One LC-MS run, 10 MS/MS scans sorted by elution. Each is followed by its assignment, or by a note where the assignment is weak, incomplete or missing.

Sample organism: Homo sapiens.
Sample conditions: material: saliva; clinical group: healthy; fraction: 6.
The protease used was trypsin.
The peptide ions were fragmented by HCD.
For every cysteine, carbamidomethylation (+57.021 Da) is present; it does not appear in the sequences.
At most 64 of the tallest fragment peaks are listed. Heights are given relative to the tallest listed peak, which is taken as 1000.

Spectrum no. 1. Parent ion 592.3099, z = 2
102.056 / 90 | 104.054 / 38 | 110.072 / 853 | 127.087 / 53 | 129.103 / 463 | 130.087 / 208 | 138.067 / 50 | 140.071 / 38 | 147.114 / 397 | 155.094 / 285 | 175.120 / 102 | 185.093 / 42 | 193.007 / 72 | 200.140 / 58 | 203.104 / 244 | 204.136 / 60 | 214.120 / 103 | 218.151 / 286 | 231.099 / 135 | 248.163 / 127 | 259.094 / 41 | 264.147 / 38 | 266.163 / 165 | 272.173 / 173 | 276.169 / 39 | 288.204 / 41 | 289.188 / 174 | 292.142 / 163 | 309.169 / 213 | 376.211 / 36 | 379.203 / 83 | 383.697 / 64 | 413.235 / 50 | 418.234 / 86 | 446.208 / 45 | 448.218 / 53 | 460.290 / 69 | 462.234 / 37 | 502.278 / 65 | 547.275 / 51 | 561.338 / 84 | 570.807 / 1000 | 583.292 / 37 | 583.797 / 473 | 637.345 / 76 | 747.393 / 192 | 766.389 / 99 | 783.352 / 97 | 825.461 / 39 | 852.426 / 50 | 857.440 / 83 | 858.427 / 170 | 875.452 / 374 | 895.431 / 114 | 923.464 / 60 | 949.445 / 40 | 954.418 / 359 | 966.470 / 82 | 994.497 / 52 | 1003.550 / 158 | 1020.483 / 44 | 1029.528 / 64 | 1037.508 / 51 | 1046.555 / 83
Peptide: (+43.01)-HKQSLEEAAK
Probability: 0.99
Peak identities:
- Imm-E, 102.06
- Imm-H, 110.07
- y1-H2O+, 129.10
- y1-NH3+, 130.09
- y1+, 147.11
- y2-H2O+, 200.14
- y2+, 218.15
- EE-CO internal, 231.10
- EE internal, 259.09
- y3+, 289.19
- b2-NH3+, 292.14
- b2+, 309.17
- b6++, 383.70
- y4+, 418.23
- b7++, 448.22
- y9++, 502.28
- y5+, 547.28
- precursor-NH3++, 583.80
- b5+, 637.35
- y7+, 747.39
- b6+, 766.39
- y8-H2O+, 857.44
- y8-NH3+, 858.43
- y8+, 875.45
- b7+, 895.43
- b8-NH3+, 949.45
- b8+, 966.47
- y9+, 1003.55
- b9-NH3+, 1020.48
- b9+, 1037.51

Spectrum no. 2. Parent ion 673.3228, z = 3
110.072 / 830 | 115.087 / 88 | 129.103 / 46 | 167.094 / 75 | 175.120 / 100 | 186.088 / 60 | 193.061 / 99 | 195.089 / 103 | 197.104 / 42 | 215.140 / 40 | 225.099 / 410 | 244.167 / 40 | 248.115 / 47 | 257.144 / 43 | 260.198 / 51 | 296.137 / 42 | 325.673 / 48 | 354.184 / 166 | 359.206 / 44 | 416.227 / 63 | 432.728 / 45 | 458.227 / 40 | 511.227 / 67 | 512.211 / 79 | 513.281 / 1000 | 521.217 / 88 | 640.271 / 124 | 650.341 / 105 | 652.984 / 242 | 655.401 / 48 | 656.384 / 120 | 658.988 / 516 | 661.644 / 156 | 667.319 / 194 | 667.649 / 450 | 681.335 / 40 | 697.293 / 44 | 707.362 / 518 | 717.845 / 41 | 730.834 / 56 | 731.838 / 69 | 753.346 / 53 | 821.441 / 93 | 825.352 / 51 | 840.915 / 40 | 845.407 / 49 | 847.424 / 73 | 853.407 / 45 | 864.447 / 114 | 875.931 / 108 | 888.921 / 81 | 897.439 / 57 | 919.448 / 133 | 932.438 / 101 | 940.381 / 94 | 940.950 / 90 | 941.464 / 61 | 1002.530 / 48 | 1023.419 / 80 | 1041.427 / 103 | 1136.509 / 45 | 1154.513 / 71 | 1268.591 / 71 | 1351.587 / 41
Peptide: HSASQEGQDTIR(+0.98)GHPGPSR
Probability: 0.99
Peak identities:
- Imm-H, 110.07
- GH-CO internal, 167.09
- y1+, 175.12
- GQ internal, 186.09
- GH internal, 195.09
- a2+, 197.10
- TI internal, 215.14
- b2+, 225.10
- y5++, 257.14
- b3+, 296.14
- y6++, 325.67
- y7++, 354.18
- y3+, 359.21
- y4+, 416.23
- y8++, 432.73
- QDTI internal, 458.23
- b5+, 511.23
- b10-H2O++, 512.21
- y5+, 513.28
- b10++, 521.22
- b6+, 640.27
- y6+, 650.34
- precursor-H2O+++, 667.32
- precursor-NH3+++, 667.65
- y13-NH3++, 681.34
- b7+, 697.29
- y7+, 707.36
- b14++, 753.35
- b8+, 825.35
- y8-NH3+, 847.42
- y16-NH3++, 853.41
- y8+, 864.45
- y17-NH3++, 888.92
- y17++, 897.44
- y18-NH3++, 932.44
- b9+, 940.38
- y18++, 940.95
- b10-H2O+, 1023.42
- b10+, 1041.43
- b11-H2O+, 1136.51
- b11+, 1154.51
- b13-NH3+, 1351.59

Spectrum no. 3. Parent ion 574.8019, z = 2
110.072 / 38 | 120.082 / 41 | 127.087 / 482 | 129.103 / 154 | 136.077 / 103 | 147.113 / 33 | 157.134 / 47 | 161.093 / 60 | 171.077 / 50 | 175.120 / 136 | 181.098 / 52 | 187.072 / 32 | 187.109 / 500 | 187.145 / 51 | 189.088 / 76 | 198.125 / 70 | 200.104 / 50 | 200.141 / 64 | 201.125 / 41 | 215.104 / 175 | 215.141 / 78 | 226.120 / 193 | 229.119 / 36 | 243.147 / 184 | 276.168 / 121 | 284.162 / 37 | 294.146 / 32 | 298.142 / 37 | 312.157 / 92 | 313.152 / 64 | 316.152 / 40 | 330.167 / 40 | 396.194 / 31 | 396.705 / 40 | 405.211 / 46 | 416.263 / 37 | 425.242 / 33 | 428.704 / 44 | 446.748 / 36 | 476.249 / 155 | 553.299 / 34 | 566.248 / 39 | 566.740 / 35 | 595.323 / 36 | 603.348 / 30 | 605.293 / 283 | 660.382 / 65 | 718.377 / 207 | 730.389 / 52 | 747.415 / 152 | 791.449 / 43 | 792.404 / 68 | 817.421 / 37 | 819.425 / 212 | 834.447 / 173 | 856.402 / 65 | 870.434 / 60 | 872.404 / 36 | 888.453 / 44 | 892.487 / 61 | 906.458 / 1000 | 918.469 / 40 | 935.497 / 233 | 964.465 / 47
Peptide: (+43.01)-AKSTLEAETR
Probability: 0.99
Peak identities:
- ST-CO internal, 161.09
- ST-H2O internal, 171.08
- y1+, 175.12
- TL-CO internal, 187.15
- ST internal, 189.09
- TL internal, 215.14
- b2-NH3+, 226.12
- b2+, 243.15
- y2+, 276.17
- y5-H2O++, 294.15
- b3-NH3+, 313.15
- y3+, 405.21
- b8-NH3++, 428.70
- y4+, 476.25
- y5+, 605.29
- y6+, 718.38
- y7+, 819.43
- b8-NH3+, 856.40
- y8-H2O+, 888.45
- y8+, 906.46

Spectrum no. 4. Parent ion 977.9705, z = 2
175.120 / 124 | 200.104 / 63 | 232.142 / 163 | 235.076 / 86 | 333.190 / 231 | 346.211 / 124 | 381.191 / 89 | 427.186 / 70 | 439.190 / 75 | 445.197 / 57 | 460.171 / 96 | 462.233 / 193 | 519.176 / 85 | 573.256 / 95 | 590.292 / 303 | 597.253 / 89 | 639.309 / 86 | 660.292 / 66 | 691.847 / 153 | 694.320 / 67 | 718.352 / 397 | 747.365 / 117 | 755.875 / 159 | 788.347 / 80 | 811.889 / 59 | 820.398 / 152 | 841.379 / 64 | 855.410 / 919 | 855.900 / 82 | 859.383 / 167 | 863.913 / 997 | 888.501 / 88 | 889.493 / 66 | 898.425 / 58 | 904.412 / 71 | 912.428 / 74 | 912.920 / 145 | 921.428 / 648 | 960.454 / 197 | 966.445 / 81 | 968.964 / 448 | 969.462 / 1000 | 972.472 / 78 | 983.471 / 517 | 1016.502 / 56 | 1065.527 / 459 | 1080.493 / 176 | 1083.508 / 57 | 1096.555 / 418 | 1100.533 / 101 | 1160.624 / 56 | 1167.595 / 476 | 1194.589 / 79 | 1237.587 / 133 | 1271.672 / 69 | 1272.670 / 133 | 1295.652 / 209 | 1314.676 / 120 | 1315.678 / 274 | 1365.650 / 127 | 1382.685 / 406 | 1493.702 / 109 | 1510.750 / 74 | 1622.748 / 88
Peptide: LN(+0.98)SEQSQALQHQQETGR
Probability: 0.99
Peak identities:
- y1+, 175.12
- QA internal, 200.10
- y2+, 232.14
- y3+, 333.19
- b4-H2O+, 427.19
- b4+, 445.20
- N(+0.98)SEQ internal, 460.17
- y4+, 462.23
- b5+, 573.26
- y5+, 590.29
- b6+, 660.29
- y12++, 691.85
- y6+, 718.35
- y13++, 755.88
- b7+, 788.35
- y14++, 820.40
- b8-H2O+, 841.38
- y7+, 855.41
- b8+, 859.38
- y15++, 863.91
- y16-H2O++, 912.43
- y16-NH3++, 912.92
- y16++, 921.43
- y8-NH3+, 966.45
- precursor-H2O++, 968.96
- precursor-NH3++, 969.46
- b9+, 972.47
- y8+, 983.47
- b10-NH3+, 1083.51
- y9+, 1096.56
- b10+, 1100.53
- y10+, 1167.60
- b11+, 1237.59
- y11+, 1295.65
- b12+, 1365.65
- y12+, 1382.69
- b13+, 1493.70
- y13+, 1510.75
- b14+, 1622.75

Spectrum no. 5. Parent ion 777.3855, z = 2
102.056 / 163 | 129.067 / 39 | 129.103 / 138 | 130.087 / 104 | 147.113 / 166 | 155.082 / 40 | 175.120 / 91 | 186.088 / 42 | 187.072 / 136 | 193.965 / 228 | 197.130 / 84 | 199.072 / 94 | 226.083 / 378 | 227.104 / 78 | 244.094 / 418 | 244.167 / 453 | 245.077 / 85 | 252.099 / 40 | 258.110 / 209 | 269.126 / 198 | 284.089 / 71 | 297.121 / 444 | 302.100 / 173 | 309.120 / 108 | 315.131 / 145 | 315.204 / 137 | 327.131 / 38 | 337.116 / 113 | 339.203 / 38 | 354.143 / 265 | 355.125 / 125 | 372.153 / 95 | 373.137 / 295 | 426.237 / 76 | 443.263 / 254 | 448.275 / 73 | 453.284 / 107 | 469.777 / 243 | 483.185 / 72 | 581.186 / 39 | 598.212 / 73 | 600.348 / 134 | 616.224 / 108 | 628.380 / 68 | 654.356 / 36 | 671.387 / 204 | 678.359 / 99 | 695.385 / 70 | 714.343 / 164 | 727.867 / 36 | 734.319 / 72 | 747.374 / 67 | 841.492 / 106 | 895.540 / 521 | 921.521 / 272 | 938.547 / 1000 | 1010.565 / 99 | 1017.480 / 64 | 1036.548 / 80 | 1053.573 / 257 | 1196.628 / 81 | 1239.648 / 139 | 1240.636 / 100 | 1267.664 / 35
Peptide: ENAGEDPGLAR(+0.98)QAPK
Probability: 0.85
Not ruled out: ENAGEDPGLARQ(+0.98)APK (confidence 0.15)
Peak identities under the best match:
- a1+, 102.06
- AG internal, 129.07
- y1-H2O+, 129.10
- y1-NH3+, 130.09
- y1+, 147.11
- PG internal, 155.08
- NA internal, 186.09
- GE internal, 187.07
- b2-H2O+, 226.08
- b2+, 244.09
- y2+, 244.17
- ED internal, 245.08
- AGE internal, 258.11
- GED-H2O internal, 284.09
- b3-H2O+, 297.12
- GED internal, 302.10
- b3+, 315.13
- y3+, 315.20
- PGLA internal, 339.20
- b4-H2O+, 354.14
- b4-NH3+, 355.13
- b4+, 372.15
- AGED internal, 373.14
- y4-NH3+, 426.24
- y4+, 443.26
- y9++, 469.78
- b5-H2O+, 483.19
- b6-H2O+, 598.21
- y5+, 600.35
- b6+, 616.22
- y6-NH3+, 654.36
- y6+, 671.39
- y8+, 841.49
- y9-NH3+, 921.52
- y9+, 938.55
- y10-NH3+, 1036.55
- y10+, 1053.57
- y12+, 1239.65

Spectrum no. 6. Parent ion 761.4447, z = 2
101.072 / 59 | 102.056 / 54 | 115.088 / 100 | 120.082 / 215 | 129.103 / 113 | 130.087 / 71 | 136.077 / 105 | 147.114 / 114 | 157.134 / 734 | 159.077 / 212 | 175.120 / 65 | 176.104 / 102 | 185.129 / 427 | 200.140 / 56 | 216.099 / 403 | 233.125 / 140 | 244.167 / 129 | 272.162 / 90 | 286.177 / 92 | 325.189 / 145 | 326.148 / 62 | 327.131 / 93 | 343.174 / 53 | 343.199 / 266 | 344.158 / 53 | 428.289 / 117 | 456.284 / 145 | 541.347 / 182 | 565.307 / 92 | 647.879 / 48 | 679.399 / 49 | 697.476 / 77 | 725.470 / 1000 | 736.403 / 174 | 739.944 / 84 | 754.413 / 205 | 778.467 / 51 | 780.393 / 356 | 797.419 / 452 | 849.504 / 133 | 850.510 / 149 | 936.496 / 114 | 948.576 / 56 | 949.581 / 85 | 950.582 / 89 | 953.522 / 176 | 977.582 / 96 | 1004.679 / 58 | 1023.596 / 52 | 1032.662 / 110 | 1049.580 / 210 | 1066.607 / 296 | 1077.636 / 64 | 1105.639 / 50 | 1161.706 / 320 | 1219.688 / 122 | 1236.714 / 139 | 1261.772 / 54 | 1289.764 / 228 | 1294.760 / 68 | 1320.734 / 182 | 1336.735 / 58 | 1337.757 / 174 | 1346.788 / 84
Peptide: AITGILRPPLEQGR(+0.98)
Probability: 0.95
Peak identities:
- Imm-Q, 101.07
- Imm-E, 102.06
- a2+, 157.13
- y1-NH3+, 159.08
- y1+, 176.10
- b2+, 185.13
- y2-NH3+, 216.10
- y2+, 233.13
- ITG internal, 272.16
- b3+, 286.18
- b4-H2O+, 325.19
- y3-H2O+, 343.17
- b4+, 343.20
- y3-NH3+, 344.16
- a5+, 428.29
- b5+, 456.28
- a7+, 697.48
- b7+, 725.47
- y7-NH3+, 780.39
- y7+, 797.42
- y8-NH3+, 936.50
- y8+, 953.52
- b10+, 1032.66
- y9-NH3+, 1049.58
- y9+, 1066.61
- b11+, 1161.71
- y11-NH3+, 1219.69
- y11+, 1236.71
- a12+, 1261.77
- b12+, 1289.76
- y12-NH3+, 1320.73
- y12+, 1337.76
- b13+, 1346.79

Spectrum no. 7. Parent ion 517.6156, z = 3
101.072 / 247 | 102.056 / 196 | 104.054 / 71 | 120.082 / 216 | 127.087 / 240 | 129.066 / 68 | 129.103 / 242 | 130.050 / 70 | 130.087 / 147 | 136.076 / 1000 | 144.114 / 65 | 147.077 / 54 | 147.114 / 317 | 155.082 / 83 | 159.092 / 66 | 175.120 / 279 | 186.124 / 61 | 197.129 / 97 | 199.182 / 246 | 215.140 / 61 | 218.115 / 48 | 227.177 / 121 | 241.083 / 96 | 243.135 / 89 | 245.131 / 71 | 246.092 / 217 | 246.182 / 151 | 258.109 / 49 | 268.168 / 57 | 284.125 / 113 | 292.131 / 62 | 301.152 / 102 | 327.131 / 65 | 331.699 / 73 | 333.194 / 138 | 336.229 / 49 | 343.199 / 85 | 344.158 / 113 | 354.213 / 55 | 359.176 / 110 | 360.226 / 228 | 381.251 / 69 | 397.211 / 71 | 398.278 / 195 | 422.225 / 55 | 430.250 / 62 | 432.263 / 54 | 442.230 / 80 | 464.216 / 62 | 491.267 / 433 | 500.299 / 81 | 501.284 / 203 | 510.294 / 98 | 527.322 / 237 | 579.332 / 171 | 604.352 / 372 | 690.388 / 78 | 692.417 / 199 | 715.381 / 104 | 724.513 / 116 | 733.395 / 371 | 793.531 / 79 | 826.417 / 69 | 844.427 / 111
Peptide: Q(+0.98)LRKYQELMNVK
Probability: 0.80
Not ruled out: another sequence or form (confidence 0.20)
Peak identities:
- Imm-Q, 101.07
- a1+, 102.06
- Imm-M, 104.05
- y1-H2O+, 129.10
- y1-NH3+, 130.09
- Imm-Y, 136.08
- y1+, 147.11
- a2+, 215.14
- b2+, 243.14
- LM internal, 245.13
- MN internal, 246.09
- y2+, 246.18
- QE internal, 258.11
- YQ internal, 292.13
- y3-NH3+, 343.20
- LMN internal, 359.18
- y3+, 360.23
- y7-H2O++, 422.23
- y4+, 491.27
- y5+, 604.35
- y6-H2O+, 715.38
- y6+, 733.40
- y7-NH3+, 844.43

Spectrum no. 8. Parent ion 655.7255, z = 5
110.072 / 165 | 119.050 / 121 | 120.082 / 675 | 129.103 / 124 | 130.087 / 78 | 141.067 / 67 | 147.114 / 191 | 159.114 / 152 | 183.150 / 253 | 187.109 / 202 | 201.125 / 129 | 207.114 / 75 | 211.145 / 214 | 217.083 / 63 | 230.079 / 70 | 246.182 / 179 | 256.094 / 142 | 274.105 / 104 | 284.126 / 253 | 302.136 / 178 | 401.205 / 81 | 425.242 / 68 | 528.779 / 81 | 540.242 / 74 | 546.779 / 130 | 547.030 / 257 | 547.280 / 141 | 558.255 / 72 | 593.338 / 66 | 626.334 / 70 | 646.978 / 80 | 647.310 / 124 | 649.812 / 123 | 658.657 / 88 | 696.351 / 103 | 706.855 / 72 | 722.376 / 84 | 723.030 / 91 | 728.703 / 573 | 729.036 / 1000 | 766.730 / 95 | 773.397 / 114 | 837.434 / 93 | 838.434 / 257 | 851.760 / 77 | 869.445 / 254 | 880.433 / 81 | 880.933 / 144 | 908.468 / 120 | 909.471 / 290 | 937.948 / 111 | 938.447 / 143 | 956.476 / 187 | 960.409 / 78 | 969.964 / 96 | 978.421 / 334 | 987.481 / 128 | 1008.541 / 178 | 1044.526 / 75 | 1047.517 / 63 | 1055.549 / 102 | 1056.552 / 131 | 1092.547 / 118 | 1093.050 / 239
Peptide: LN(+0.98)NQSFGTDLPLVDHQVEEHNIFHNEVK
Probability: 0.50
Not ruled out: LNN(+0.98)QSFGTDLPLVDHQVEEHNIFHNEVK (confidence 0.20); LNNQ(+0.98)SFGTDLPLVDHQVEEHNIFHNEVK (confidence 0.15)
Peak identities under the best match:
- Imm-H, 110.07
- Imm-F, 120.08
- y1-H2O+, 129.10
- y1-NH3+, 130.09
- y1+, 147.11
- a2+, 201.13
- y2+, 246.18
- GTD-H2O internal, 256.09
- GTD internal, 274.11
- PLVD internal, 425.24
- b5-H2O+, 540.24
- b5+, 558.26
- y5+, 626.33
- y16+++, 658.66
- y17+++, 696.35
- y18+++, 728.70
- y18+++ isotope, 729.04
- y6+, 773.40
- y14++, 880.43
- y14++ isotope, 880.93
- y15++, 937.95
- y15++ isotope, 938.45
- b9-H2O+, 960.41
- b9+, 978.42
- y16++, 987.48
- y18++, 1092.55
- y18++ isotope, 1093.05

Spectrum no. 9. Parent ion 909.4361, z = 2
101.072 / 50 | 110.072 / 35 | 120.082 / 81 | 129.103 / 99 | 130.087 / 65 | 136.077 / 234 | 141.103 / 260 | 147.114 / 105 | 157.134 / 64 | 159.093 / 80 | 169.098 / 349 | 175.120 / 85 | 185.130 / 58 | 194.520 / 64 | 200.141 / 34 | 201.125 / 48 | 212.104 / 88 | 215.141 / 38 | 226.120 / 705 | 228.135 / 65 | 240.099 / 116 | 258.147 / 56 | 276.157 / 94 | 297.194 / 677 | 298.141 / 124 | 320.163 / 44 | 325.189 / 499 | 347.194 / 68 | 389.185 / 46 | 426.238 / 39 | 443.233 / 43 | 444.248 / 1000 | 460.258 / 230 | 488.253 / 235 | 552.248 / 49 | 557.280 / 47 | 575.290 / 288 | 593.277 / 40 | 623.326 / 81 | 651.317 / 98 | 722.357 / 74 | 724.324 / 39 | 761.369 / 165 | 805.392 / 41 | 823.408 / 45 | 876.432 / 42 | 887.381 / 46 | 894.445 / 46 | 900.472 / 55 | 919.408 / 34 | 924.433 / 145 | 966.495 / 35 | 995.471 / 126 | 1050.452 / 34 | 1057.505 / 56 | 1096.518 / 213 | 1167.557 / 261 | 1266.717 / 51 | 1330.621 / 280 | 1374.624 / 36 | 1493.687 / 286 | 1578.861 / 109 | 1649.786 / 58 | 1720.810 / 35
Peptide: PAGVYYATAYWMPAEK
Probability: 0.99
Peak identities:
- y1-H2O+, 129.10
- y1-NH3+, 130.09
- Imm-Y, 136.08
- a2+, 141.10
- y1+, 147.11
- Imm-W, 159.09
- b2+, 169.10
- b3+, 226.12
- AGV internal, 228.14
- y2-H2O+, 258.15
- y2+, 276.16
- a4+, 297.19
- PAE internal, 298.14
- GVY internal, 320.16
- b4+, 325.19
- y3+, 347.19
- y4-H2O+, 426.24
- y4+, 444.25
- a5+, 460.26
- b5+, 488.25
- y5-H2O+, 557.28
- y5+, 575.29
- a6+, 623.33
- b6+, 651.32
- b7+, 722.36
- y6+, 761.37
- b8-H2O+, 805.39
- b8+, 823.41
- b9-H2O+, 876.43
- b9+, 894.45
- y7+, 924.43
- y8+, 995.47
- b10+, 1057.51
- y9+, 1096.52
- y10+, 1167.56
- y11+, 1330.62
- b12+, 1374.62
- y12+, 1493.69
- y14+, 1649.79
- y15+, 1720.81

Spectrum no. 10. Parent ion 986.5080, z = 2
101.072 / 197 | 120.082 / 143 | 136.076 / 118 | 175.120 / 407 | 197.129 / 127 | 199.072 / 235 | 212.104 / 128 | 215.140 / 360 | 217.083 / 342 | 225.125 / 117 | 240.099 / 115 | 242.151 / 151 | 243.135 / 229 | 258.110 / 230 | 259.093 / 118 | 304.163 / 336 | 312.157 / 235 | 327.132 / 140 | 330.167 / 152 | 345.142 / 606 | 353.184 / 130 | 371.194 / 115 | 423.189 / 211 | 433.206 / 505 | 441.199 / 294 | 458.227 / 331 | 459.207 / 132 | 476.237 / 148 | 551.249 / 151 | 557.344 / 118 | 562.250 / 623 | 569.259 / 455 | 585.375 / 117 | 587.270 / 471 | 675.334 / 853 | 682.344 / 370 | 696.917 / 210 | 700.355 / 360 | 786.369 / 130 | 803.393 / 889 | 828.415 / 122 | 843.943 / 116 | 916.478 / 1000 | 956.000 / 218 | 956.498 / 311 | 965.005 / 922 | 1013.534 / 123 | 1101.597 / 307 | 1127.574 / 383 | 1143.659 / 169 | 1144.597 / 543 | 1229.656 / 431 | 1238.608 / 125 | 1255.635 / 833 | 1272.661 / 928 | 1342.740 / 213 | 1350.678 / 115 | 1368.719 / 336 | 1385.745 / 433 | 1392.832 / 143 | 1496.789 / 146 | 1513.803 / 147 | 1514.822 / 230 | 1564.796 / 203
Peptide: ELSEQIQR(+0.98)ALQLEEER
Probability: 0.99
Peak identities:
- Imm-Q, 101.07
- y1+, 175.12
- SE-H2O internal, 199.07
- a2+, 215.14
- SE internal, 217.08
- b2-H2O+, 225.13
- EQ-H2O internal, 240.10
- QI internal, 242.15
- b2+, 243.14
- EQ internal, 258.11
- EE internal, 259.09
- y2+, 304.16
- b3-H2O+, 312.16
- SEQ-H2O internal, 327.13
- b3+, 330.17
- SEQ internal, 345.14
- EQI-H2O internal, 353.18
- EQI internal, 371.19
- y3+, 433.21
- b4-H2O+, 441.20
- LSEQ internal, 458.23
- b4+, 459.21
- y4+, 562.25
- b5-H2O+, 569.26
- b5+, 587.27
- y5+, 675.33
- b6-H2O+, 682.34
- b6+, 700.36
- y6-NH3+, 786.37
- y6+, 803.39
- b7+, 828.42
- y7+, 916.48
- y9-NH3+, 1127.57
- y9+, 1144.60
- y10-NH3+, 1255.64
- y10+, 1272.66
- y11-NH3+, 1368.72
- y11+, 1385.75
- y12-NH3+, 1496.79
- y12+, 1513.80